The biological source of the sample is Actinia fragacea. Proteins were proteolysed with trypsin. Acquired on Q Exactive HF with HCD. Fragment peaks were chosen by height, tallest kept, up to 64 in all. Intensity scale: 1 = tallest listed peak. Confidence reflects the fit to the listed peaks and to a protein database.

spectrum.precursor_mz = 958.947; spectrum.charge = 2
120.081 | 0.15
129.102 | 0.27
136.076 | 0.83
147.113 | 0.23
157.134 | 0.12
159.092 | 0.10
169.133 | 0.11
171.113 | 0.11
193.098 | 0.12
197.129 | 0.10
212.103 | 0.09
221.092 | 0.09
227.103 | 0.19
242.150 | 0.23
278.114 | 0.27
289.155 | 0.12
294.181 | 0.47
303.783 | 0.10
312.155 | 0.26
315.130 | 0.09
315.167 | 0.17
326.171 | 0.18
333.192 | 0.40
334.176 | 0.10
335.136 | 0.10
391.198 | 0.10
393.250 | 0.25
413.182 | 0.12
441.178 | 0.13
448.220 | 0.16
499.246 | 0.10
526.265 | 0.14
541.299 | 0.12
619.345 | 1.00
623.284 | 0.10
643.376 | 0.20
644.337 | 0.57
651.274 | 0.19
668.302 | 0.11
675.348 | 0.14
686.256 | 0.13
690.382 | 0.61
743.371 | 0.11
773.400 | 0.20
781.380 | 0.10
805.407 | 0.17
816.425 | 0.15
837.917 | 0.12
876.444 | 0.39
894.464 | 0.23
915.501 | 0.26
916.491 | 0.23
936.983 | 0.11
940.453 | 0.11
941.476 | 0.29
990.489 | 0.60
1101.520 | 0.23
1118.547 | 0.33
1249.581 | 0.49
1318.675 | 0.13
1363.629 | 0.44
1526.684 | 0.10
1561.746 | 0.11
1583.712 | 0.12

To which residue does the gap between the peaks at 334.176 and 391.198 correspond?
Gap: 57.022 | Match: glycine (G) | Residue mass: 57.021

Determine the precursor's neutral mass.
1915.879 Da [(m/z − 1.00728) × 2].

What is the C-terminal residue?
Lysine, symbol K.

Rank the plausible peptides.
IGYGYNMQNADAPEVFK (99%)

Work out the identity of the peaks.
[(120.081, "immonium F"), (129.102, "y1-H2O"), (136.076, "immonium Y"), (147.113, "y1"), (171.113, "b2"), (193.098, "internal GY-CO"), (221.092, "internal GY"), (227.103, "internal PE"), (278.114, "internal YN"), (294.181, "y2"), (326.171, "internal PEV"), (334.176, "b3"), (335.136, "internal GYN"), (391.198, "b4"), (393.250, "y3"), (441.178, "internal GYGY"), (619.345, "y5"), (651.274, "b6-NH3"), (668.302, "b6"), (690.382, "y6"), (805.407, "y7"), (876.444, "y8"), (990.489, "y9"), (1101.520, "y10-NH3"), (1118.547, "y10"), (1249.581, "y11"), (1363.629, "y12"), (1526.684, "y13"), (1583.712, "y14")]

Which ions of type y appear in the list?
y1, y2, y3, y5, y6, y7, y8, y9, y10, y11, y12, y13 and y14.

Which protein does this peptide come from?
Uncharacterized protein LOC116305247 (LOC116305247, A0A6P8IUJ8, Actinia tenebrosa), residues 49 to 65.